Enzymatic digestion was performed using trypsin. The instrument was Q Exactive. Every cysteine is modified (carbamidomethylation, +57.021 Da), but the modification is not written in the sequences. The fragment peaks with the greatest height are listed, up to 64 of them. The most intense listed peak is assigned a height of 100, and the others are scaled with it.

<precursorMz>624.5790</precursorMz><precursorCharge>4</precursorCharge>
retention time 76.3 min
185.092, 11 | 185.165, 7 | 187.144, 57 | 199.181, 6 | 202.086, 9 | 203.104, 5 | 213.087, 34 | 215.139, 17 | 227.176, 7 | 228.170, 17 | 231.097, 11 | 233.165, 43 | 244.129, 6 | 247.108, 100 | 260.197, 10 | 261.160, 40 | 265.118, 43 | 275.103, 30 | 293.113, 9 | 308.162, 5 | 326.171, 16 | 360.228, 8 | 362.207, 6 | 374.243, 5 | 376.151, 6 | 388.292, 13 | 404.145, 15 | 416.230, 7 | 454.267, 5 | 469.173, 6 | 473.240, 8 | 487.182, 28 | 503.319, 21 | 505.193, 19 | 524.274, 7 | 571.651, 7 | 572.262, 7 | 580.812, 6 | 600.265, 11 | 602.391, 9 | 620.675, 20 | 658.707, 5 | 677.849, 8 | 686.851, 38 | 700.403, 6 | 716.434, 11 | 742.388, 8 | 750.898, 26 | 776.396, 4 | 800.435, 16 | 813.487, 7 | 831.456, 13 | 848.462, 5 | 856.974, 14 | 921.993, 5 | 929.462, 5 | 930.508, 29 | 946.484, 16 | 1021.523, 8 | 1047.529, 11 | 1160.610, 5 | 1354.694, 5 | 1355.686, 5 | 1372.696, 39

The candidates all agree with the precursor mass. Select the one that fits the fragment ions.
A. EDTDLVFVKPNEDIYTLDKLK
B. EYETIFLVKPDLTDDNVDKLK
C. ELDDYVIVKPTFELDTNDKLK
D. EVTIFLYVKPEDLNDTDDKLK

Final answer: B, EYETIFLVKPDLTDDNVDKLK.

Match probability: 99%
Peak identities: internal-PD-CO (185.092), internal-TI-CO (187.144), internal-ET-CO (203.104), internal-PD (213.087), internal-TI (215.139), internal-VK (228.170), internal-ET (231.097), internal-IF-CO (233.165), internal-DK (244.129), y2 (260.197), internal-IF (261.160), a2 (265.118), b2-H2O (275.103), b2 (293.113), internal-PDL (326.171), internal-FLV (360.228), internal-TIF (362.207), internal-IFL (374.243), y3 (388.292), b3-H2O (404.145), y7++ (416.230), internal-KPDL (454.267), y4 (503.319), b4-H2O (505.193), y9++ (524.274), y15+++ (571.651), y10++ (580.812), y5 (602.391), y16+++ (620.675), y12-H2O++ (677.849), y12++ (686.851), y6 (716.434), y13-NH3++ (742.388), y13++ (750.898), y14++ (800.435), y7 (831.456), y15-NH3++ (848.462), y15++ (856.974), y16-NH3++ (921.993), y8-NH3 (929.462), y16++ (930.508), y8 (946.484), y9 (1047.529), y10 (1160.610), y12-H2O (1354.694), y12-H2O 13C (1355.686), y12 (1372.696)